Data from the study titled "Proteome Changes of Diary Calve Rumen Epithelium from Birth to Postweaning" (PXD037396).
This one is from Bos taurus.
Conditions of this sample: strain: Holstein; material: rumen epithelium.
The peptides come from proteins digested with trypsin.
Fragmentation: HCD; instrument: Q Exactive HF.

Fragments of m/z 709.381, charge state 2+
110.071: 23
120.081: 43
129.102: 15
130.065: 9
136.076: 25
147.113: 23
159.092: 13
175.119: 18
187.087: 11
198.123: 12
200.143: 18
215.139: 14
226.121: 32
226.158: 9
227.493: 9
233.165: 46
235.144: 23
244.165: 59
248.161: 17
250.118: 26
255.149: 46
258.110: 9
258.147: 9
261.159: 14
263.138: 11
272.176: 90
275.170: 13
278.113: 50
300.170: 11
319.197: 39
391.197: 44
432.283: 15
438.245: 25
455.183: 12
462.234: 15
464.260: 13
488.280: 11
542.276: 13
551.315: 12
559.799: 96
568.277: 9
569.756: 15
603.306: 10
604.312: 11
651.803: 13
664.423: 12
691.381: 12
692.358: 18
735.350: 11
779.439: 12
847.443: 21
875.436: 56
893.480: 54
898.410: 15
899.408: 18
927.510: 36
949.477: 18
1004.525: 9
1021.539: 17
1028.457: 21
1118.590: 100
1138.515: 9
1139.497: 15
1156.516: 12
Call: WLPQNDLLGHPK
Certainty: 95%
Could also be: WIPQNDLLGHPK - 5%
Mods: none; Chemical formula: C66H100N18O17; Matched intensity: 35%; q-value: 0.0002
Peak annotations (best match):
110.07 → H immonium
129.10 → y(1)-H2O
147.11 → y(1)
159.09 → W immonium
244.17 → y(2)
272.18 → a(2)
300.17 → b(2)
438.25 → y(4)
559.80 → y(10)^2+
779.44 → y(7)
893.48 → y(8)
1021.54 → y(9)
1118.59 → y(10)